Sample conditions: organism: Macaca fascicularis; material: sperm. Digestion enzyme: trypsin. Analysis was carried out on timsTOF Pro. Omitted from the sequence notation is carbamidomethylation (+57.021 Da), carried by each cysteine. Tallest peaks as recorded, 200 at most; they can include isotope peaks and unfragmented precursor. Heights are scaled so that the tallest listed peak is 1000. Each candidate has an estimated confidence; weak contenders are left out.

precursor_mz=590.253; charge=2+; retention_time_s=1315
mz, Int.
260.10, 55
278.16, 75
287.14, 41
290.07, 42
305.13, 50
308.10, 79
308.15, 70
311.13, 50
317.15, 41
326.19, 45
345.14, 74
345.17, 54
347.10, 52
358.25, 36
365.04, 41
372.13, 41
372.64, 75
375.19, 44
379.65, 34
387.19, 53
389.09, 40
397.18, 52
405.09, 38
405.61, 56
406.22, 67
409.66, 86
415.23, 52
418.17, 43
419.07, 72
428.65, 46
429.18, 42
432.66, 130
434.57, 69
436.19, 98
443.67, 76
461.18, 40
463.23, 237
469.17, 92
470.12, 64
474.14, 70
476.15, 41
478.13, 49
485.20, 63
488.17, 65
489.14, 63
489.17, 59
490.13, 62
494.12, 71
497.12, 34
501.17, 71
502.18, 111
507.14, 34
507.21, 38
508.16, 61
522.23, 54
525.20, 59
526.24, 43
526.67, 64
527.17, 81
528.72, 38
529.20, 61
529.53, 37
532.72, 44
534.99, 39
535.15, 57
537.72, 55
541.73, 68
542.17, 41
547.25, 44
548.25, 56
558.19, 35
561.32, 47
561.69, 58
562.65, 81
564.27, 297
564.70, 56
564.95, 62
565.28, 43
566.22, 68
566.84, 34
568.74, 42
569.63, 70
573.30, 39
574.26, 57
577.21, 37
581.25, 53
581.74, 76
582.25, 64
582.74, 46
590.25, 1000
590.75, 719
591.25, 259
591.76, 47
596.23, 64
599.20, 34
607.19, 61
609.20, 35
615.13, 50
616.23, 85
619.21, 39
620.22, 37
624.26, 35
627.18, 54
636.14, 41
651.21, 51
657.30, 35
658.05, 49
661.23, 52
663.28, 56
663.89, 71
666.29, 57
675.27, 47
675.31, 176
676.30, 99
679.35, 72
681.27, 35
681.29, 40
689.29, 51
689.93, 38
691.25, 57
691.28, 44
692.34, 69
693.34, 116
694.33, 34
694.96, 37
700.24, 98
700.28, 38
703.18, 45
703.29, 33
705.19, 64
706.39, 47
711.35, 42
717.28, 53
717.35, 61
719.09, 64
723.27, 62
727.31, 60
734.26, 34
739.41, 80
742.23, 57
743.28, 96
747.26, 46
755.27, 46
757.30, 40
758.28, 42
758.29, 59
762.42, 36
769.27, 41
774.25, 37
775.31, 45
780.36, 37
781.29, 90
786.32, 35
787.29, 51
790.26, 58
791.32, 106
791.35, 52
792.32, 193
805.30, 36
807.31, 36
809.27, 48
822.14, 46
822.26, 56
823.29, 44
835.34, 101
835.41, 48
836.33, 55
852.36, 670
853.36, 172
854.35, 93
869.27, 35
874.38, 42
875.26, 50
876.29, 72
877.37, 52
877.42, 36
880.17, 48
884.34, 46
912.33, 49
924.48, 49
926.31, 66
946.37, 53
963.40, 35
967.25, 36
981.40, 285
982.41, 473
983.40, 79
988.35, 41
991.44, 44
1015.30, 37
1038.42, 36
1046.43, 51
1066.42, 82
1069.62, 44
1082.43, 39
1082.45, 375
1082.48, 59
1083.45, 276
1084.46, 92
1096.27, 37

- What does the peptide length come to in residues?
  Length: 10 residues.

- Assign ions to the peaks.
  278.16 is y2 +MK; 463.23 is y4 +GQ; 564.27 is y5 +T; 692.34 is y6 +Q; 852.36 is y7 +C; 981.40 is y8 +E; 1082.45 is y9 +T; 541.73 is y9++; 616.23 is b5; 717.28 is b6 +T; 547.25 is y5-NH3; 675.31 is y6-NH3; 835.34 is y7-NH3; 418.17 is y7-NH3++; 963.40 is y8-H2O; 532.72 is y9-H2O++; 599.20 is b5-NH3; 700.24 is b6-NH3; 884.34 is b8-H2O; 689.29 is a6; 581.25 is precursor-H2O++; 581.74 is precursor-NH3++; 590.25 is precursor++; 565.28 is y5 iso1; 582.25 is precursor-NH3++ iso1; 590.75 is precursor++ iso1; 591.25 is precursor++ iso2; 591.76 is precursor++ iso3; 836.33 is y7-NH3 iso1; 853.36 is y7 iso1; 1083.45 is y9 iso1

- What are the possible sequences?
  PTECQTGQMK (99%)